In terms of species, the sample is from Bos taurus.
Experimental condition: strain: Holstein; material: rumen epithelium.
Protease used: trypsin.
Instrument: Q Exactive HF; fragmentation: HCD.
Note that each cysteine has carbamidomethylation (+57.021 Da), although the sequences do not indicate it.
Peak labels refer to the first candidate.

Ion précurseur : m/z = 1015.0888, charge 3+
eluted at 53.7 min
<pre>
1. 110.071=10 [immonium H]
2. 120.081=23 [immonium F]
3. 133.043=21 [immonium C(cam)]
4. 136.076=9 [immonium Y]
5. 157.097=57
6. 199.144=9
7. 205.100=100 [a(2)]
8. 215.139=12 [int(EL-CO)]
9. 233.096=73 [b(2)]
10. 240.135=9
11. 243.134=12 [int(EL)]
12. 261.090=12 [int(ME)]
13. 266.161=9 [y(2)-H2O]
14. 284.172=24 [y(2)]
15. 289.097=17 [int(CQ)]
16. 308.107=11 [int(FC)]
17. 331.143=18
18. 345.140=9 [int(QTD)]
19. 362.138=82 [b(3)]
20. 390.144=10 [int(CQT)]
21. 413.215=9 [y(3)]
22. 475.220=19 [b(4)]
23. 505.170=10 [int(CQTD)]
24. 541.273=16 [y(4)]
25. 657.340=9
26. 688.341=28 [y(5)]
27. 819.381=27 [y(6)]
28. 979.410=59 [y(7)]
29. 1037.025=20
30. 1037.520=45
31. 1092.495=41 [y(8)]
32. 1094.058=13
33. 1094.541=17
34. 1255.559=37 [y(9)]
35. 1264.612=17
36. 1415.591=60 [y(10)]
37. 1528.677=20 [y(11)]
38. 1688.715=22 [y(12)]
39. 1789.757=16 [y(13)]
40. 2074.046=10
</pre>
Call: TMELFCQTDQTCICYLCMFQEHK
Estimated probability: 99%
PTMs: only the fixed ones
Chemical formula: C128H195N33O41S6
Bond coverage: 15 of 22
Precursor neutral mass: 3042.245 Da